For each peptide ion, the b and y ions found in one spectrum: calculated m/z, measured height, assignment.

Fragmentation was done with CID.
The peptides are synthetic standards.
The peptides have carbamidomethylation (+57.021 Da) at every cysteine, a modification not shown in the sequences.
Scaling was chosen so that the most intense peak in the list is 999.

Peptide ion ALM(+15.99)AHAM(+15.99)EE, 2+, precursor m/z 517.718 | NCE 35
148.060 30 y1
185.128 140 b2
277.103 220 y2
332.164 100 b3
352.139 20 y6²⁺
379.670 90 b7²⁺
403.201 60 b4
424.138 80 y3
425.657 140 y7²⁺
444.191 569 b8²⁺
482.199 130 y8²⁺
495.176 310 y4
540.260 150 b5
611.297 110 b6
632.234 90 y5
703.272 390 y6
758.332 999 b7
850.307 599 y7
887.375 529 b8

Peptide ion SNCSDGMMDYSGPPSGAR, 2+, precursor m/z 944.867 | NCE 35
303.178 49 y3
362.113 25 b3
390.210 49 y4
446.220 25 y9²⁺
449.145 49 b4
487.262 123 y5
564.172 173 b5
584.315 950 y6
621.193 25 b6
634.774 123 y12²⁺
641.337 950 y7
663.284 25 y13²⁺
720.798 37 y14²⁺
728.369 999 y8
752.234 136 b7
764.314 25 y15²⁺
844.329 382 y16²⁺
883.274 160 b8
891.432 789 y9
901.351 37 y17²⁺
998.301 222 b9
1006.459 752 y10
1137.499 814 y11
1161.365 247 b10
1248.397 247 b11
1268.540 74 y12
1305.418 222 b12
1325.561 542 y13
1402.471 37 b13
1440.588 86 y14
1499.524 25 b14
1527.620 123 y15
1586.556 62 b15
1714.614 74 b17

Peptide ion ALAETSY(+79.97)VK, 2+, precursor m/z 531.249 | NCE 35
185.128 230 b2
246.181 50 y2
256.166 130 b3
385.208 190 b4
439.189 220 y7²⁺
486.256 90 b5
489.211 120 y3
495.731 60 y8²⁺
573.288 40 b6
576.243 220 y4
677.291 539 y5
806.333 290 y6
816.318 80 b7
877.370 999 y7
915.386 60 b8

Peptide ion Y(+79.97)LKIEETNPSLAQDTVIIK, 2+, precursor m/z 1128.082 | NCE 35
357.121 20 b2
373.281 50 y3
472.349 40 y4
485.216 80 b3
544.322 10 y10²⁺
573.397 120 y5
598.300 50 b4
649.869 20 y12²⁺
684.826 30 b11²⁺
688.424 50 y6
700.393 20 y13²⁺
720.345 10 b12²⁺
727.343 120 b5
764.914 50 y14²⁺
784.374 60 b13²⁺
816.483 90 y7
829.436 70 y15²⁺
841.887 20 b14²⁺
856.385 130 b6
887.520 270 y8
892.411 40 b15²⁺
941.945 60 b16²⁺
950.025 160 y17²⁺
957.433 130 b7
998.487 80 b17²⁺
1000.604 110 y9
1055.029 150 b18²⁺
1071.476 619 b8
1087.636 310 y10
1168.529 50 b9
1184.688 999 y11
1255.561 40 b10
1298.731 240 y12
1368.645 180 b11
1399.779 190 y13
1439.682 100 b12
1528.822 180 y14
1567.740 90 b13
1657.864 200 y15
1682.767 200 b14
1770.948 170 y16
1783.815 20 b15
1882.883 60 b16
1995.967 90 b17

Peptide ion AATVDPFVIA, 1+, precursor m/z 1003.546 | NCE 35
458.225 20 b5
546.329 230 y5
555.277 20 b6
661.356 90 y6
702.346 80 b7
760.424 40 y7
801.414 999 b8
861.472 40 y8
914.498 939 b9
932.509 60 y9

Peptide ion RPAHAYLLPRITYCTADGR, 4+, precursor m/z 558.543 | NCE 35
231.632 70 b4²⁺
232.140 220 y2
232.791 40 b6³⁺
254.161 30 b2
260.130 20 y5²⁺
267.151 130 b5²⁺
325.198 40 b3
340.145 30 y6²⁺
347.167 30 y3
348.682 200 b6²⁺
392.565 50 b10³⁺
405.224 390 b7²⁺
418.204 60 y4
421.677 20 y7²⁺
430.259 50 b11³⁺
437.215 30 y11³⁺
462.257 410 b4
472.201 70 y8²⁺
474.910 70 y12³⁺
510.293 90 b9²⁺
512.605 100 y13³⁺
518.296 90 b13³⁺
519.252 160 y5
528.743 110 y9²⁺
533.294 260 b5
566.959 30 y14³⁺
571.640 50 b14³⁺
588.343 60 b10²⁺
590.638 100 y15³⁺
605.323 40 b15³⁺
606.793 10 y10²⁺
629.002 40 b16³⁺
636.325 60 y16³⁺
644.885 60 b11²⁺
655.320 999 y11²⁺
660.004 70 y17³⁺
667.344 190 b17³⁺
679.283 90 y6
686.351 170 b18³⁺
692.355 80 y18³⁺
695.409 110 b12²⁺
696.358 160 b6
711.862 450 y12²⁺
768.404 529 y13²⁺
776.941 150 b13²⁺
809.442 110 b7
842.346 20 y7
849.935 310 y14²⁺
856.956 60 b14²⁺
885.454 110 y15²⁺
907.480 20 b15²⁺
922.526 40 b8
943.394 20 y8
989.502 10 y17²⁺
1019.578 10 b9

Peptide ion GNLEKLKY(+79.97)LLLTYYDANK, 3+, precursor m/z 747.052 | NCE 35
261.156 20 y2
285.156 30 b3
332.193 40 y3
387.177 20 y6²⁺
414.198 40 b4
437.701 20 y7²⁺
447.220 80 y4
494.243 40 y8²⁺
513.755 170 b8²⁺
542.293 50 b5
550.785 999 y9²⁺
570.297 220 b9²⁺
607.327 669 y10²⁺
610.283 300 y5
626.839 649 b10²⁺
655.377 100 b6
683.381 809 b11²⁺
728.842 559 y11²⁺
733.905 450 b12²⁺
773.346 360 y6
783.472 50 b7
815.436 320 b13²⁺
849.431 40 y13²⁺
874.394 450 y7
896.968 210 b14²⁺
913.479 40 y14²⁺
954.481 100 b15²⁺
978.000 20 y15²⁺
987.478 280 y8
990.000 230 b16²⁺
1026.502 629 b8
1034.542 30 y16²⁺
1047.021 260 b17²⁺
1091.563 30 y17²⁺
1100.562 110 y9
1139.586 80 b9
1213.646 100 y10
1252.670 40 b10
1365.754 20 b11

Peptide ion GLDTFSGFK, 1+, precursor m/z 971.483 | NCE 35
294.181 20 y2
351.203 140 y3
387.187 30 b4
438.235 450 y4
534.256 60 b5
585.303 230 y5
621.288 30 b6
678.309 80 b7
686.351 999 y6
801.378 260 y7
825.378 170 b8
914.462 30 y8

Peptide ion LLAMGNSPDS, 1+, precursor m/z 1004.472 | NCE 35
298.213 20 b3
318.130 80 y3
405.162 50 y4
429.253 30 b4
486.274 40 b5
519.205 40 y5
576.226 160 y6
600.317 80 b6
687.349 410 b7
707.266 589 y7
778.304 380 y8
784.402 50 b8
891.388 30 y9
899.429 999 b9

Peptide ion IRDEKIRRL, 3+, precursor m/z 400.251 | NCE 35
270.192 133 b2
321.682 133 b5²⁺
343.245 799 y5²⁺
385.219 999 b3
407.767 666 y6²⁺
456.275 266 b7²⁺
465.280 466 y7²⁺
514.262 466 b4
534.325 133 b8²⁺

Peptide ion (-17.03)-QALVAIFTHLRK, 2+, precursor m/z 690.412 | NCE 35
296.160 100 b3
303.214 70 y2
395.229 629 b4
401.240 40 y6²⁺
416.298 110 y3
457.782 100 y7²⁺
466.266 799 b5
482.766 20 b9²⁺
493.301 310 y8²⁺
539.308 20 b10²⁺
542.835 210 y9²⁺
553.357 250 y4
579.350 200 b6
599.377 60 y10²⁺
617.359 220 b11²⁺
634.896 20 y11²⁺
654.405 420 y5
726.419 50 b7
801.473 999 y6
827.466 30 b8
914.557 390 y7
964.525 50 b9
985.594 450 y8
1077.609 80 b10
1084.663 20 y9
1233.710 40 b11

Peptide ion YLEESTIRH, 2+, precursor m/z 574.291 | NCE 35
277.155 342 b2
307.174 53 y5²⁺
312.178 184 y2
371.696 53 y6²⁺
406.197 131 b3
425.262 184 y3
436.217 342 y7²⁺
492.759 315 y8²⁺
496.756 53 b8²⁺
526.310 237 y4
535.240 158 b4
613.342 552 y5
622.272 26 b5
742.384 579 y6
871.427 999 y7
984.511 26 y8
992.505 683 b8

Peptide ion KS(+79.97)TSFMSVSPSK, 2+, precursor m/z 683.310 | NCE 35
234.145 90 y2
296.101 110 b2
302.669 30 y6²⁺
331.198 669 y3
368.189 90 y7²⁺
381.648 10 b6²⁺
397.148 20 b3
418.230 999 y4
425.164 30 b7²⁺
441.723 60 y8²⁺
484.180 60 b4
485.239 60 y9²⁺
517.298 220 y5
518.214 150 b9²⁺
535.763 100 y10²⁺
604.330 949 y6
610.257 170 b11²⁺
619.262 240 y11²⁺
631.249 110 b5
735.371 370 y7
762.289 200 b6
849.321 30 b7
882.439 230 y8
948.390 470 b8
969.471 320 y9
1035.422 270 b9
1070.519 729 y10
1132.474 30 b10
1219.506 100 b11
1237.517 320 y11

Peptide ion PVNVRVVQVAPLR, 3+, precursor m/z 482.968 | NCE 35
175.119 10 y1
197.128 60 b2
228.650 10 y4²⁺
283.674 20 b5²⁺
311.171 20 b3
333.208 50 b6²⁺
382.742 50 b7²⁺
385.256 100 y3
391.748 10 y7²⁺
446.772 170 b8²⁺
456.293 100 y4
496.306 50 b9²⁺
519.333 50 y9²⁺
531.825 40 b10²⁺
555.361 90 y5
568.867 50 y10²⁺
625.888 999 y11²⁺
665.409 20 b6
675.422 200 y12²⁺
683.420 60 y6
764.478 30 b7
892.536 20 b8